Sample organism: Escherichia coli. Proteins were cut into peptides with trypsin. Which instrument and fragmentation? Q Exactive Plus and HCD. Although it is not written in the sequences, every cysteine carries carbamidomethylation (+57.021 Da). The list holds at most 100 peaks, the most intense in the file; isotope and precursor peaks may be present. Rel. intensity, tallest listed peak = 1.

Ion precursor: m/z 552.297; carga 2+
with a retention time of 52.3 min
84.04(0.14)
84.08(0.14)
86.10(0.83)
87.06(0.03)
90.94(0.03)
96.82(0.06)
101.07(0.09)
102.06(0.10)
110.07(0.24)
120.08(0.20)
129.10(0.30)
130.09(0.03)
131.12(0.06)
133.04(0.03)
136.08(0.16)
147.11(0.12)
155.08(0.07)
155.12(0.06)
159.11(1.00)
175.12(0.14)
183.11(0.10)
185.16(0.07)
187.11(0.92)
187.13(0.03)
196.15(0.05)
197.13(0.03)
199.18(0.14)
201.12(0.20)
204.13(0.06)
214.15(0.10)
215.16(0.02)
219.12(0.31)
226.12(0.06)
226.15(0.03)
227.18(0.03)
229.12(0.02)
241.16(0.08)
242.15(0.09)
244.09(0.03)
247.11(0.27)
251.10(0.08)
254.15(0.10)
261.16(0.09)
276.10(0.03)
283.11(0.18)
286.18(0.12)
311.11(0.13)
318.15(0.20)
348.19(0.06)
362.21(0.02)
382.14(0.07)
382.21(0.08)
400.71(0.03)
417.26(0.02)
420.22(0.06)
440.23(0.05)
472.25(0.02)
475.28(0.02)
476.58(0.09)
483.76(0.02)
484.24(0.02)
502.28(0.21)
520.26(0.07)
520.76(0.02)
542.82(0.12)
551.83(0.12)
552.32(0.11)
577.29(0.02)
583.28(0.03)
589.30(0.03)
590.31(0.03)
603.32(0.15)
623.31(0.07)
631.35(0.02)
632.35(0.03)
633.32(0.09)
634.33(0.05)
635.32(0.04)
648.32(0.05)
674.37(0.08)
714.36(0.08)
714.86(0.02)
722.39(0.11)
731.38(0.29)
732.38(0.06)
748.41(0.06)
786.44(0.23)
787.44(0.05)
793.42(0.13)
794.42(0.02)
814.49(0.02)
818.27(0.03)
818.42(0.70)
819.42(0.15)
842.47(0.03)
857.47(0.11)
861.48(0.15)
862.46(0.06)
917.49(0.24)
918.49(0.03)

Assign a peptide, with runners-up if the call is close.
{"SVVSGATPVMR": "confident"}

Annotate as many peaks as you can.
175.12 y(1) +R
502.28 y(4) +PVM
603.32 y(5) +T
674.37 y(6) +A
731.38 y(7) +G
818.42 y(8) +S
917.49 y(9) +V
187.11 b(2) +SV
286.18 b(3) +V
714.36 y(7)-NH3
400.71 y(8)-H2O 2+
159.11 a(2)
819.42 y(8) isotope
Further peaks fit a co-eluting peptide: M(ox)YAVFQSGGK (2+, m/z 552.26): y(1) 147.11, y(2) 204.13, y(3) 261.16, b(2) 311.11, y(4) 348.19, b(3) 382.14, y(8) 793.42